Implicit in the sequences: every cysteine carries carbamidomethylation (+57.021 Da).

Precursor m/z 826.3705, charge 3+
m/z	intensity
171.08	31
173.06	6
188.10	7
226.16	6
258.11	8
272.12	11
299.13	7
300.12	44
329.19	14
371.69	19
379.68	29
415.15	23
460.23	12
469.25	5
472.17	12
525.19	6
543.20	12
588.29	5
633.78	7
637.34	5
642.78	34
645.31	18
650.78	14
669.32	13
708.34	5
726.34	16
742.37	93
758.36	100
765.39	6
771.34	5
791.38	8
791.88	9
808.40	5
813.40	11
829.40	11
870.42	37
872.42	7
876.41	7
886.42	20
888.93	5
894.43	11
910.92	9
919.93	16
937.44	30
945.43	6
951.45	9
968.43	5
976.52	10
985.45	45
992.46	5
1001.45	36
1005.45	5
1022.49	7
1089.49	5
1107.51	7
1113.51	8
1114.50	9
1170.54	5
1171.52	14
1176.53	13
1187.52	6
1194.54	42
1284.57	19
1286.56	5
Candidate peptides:
- GDAGPAGPKGEP(+15.99)GSP(+15.99)GENGAPGQMGPR (0.40)
Fragment ions:
ion	m/z
y3	329.19
y4	460.23
y5	588.29
y6	645.31
y7	742.37
y7²⁺	371.69
y8	813.40
y9	870.42
y11	1113.51
y12	1170.54
b2	173.06
b10	808.40
b11	937.44
b13	1107.51
b14	1194.54
y13-NH3²⁺	633.78
b13-H2O	1089.49
b14-H2O	1176.53
int(P(+15.99)GS)	258.11
int(GEP(+15.99))	300.12
y11+i	1114.50

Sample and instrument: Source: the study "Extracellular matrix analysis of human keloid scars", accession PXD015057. Sample origin: Homo sapiens. The digesting enzyme was trypsin. Measurements were performed with Q Exactive as the instrument.